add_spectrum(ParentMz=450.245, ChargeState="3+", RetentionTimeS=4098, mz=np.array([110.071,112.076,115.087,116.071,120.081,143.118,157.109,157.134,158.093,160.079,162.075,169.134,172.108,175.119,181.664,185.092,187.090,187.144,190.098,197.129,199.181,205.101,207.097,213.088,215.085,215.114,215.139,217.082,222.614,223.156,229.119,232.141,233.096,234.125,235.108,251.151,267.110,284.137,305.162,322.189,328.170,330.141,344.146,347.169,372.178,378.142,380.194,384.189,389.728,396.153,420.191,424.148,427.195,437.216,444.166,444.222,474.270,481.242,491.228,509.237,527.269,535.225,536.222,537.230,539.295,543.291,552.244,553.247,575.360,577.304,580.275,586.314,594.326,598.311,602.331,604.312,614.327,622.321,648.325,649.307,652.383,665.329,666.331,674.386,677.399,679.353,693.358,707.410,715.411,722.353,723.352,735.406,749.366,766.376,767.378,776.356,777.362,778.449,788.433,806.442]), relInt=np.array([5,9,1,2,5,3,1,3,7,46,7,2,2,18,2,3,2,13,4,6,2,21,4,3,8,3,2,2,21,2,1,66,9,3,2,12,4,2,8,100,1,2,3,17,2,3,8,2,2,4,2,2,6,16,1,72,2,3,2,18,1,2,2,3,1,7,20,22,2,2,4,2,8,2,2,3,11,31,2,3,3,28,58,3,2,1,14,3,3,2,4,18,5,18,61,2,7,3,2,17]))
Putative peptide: LHEELLAVPDGR
P(correct): 0.99
Close rivals: none close
Molecular formula: C59H97N17O19; Theoretical neutral mass: 1347.7147 Da; Share of listed intensity explained: 39%; Taxon: Mycobacterium tuberculosis; Neutral mass: 1347.713 Da
Annotation: [(110.07, "imm(H)"), (157.11, "y1-H2O"), (158.09, "y1-NH3"), (175.12, "y1"), (215.11, "y2-NH3"), (222.61, "y4++"), (223.16, "a2"), (232.14, "y2"), (251.15, "b2"), (330.14, "y3-NH3"), (347.17, "y3"), (372.18, "internal EEL"), (378.14, "internal HEE-H2O"), (380.19, "b3"), (396.15, "internal HEE"), (427.20, "y4-NH3"), (444.22, "y4"), (481.24, "a4"), (491.23, "b4-H2O"), (509.24, "b4"), (543.29, "y5"), (594.33, "a5"), (604.31, "b5-H2O"), (614.33, "y6"), (622.32, "b5"), (707.41, "a6"), (735.41, "b6"), (778.45, "a7"), (788.43, "b7-H2O"), (806.44, "b7")]

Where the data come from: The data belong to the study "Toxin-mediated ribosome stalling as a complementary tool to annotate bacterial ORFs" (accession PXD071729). The sample was sourced from Mycobacterium tuberculosis H37Rv. The study uses induction of the ribosome-stalling toxin VapC4 in Mycobacterium tuberculosis to find newly synthesized proteins and help annotate open reading frames. A vapC4 expression plasmid was induced (or not) with anhydrotetracycline in a parental strain and a vapBC4 deletion strain, and nascent proteins were labelled and enriched. The digestion used trypsin. Instrument of acquisition: Orbitrap Eclipse.